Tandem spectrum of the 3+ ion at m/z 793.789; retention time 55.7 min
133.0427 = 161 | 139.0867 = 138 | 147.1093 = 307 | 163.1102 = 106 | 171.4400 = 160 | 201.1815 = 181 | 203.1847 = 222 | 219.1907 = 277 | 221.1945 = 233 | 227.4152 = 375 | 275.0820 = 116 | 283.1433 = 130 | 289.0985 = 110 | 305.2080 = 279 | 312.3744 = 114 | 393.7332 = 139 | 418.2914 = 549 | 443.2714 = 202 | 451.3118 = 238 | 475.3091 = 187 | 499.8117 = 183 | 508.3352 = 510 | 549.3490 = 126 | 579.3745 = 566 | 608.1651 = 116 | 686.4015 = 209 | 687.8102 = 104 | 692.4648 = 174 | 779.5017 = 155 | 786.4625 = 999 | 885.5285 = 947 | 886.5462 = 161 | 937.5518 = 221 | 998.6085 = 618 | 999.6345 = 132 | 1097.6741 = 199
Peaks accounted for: {"y1 +K[iTRAQ8plex]": 451.3118, "y2 +G": 508.3352, "y3 +A": 579.3745, "y4 +L": 692.4648, "y5 +S": 779.5017, "y7 +GT": 937.5518, "b1 +[iTRAQ8plex]-L": 418.2914, "b2 +G": 475.3091, "b5 +PVD": 786.4625, "b6 +V": 885.5285, "b7 +L": 998.6085, "b8 +V": 1097.6741, "imm C(cam)": 133.0427, "cleaved tag": 305.2080}
Proposed sequence: [iTRAQ8plex]-LGPVDVLVNC[Carbamidomethyl]AGTSLAGK[iTRAQ8plex]
Confidence: confident
Modifications: an iTRAQ 8-plex tag on the N-terminus, carbamidomethylation on C10 and an iTRAQ 8-plex tag on K18; Monoisotopic mass: 2378.3453 Da; Backbone bonds with an ion: 12 of 17

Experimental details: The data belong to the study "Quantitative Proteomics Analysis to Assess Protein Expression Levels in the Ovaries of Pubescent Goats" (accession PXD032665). The biological material was derived from Capra hircus. Experimental condition: strain: Anhui white goat; material: ovary; itraq mix: prepubertal and pubertal ovaries. Proteolysis was carried out with trypsin. The peptides were measured on Q Exactive HF.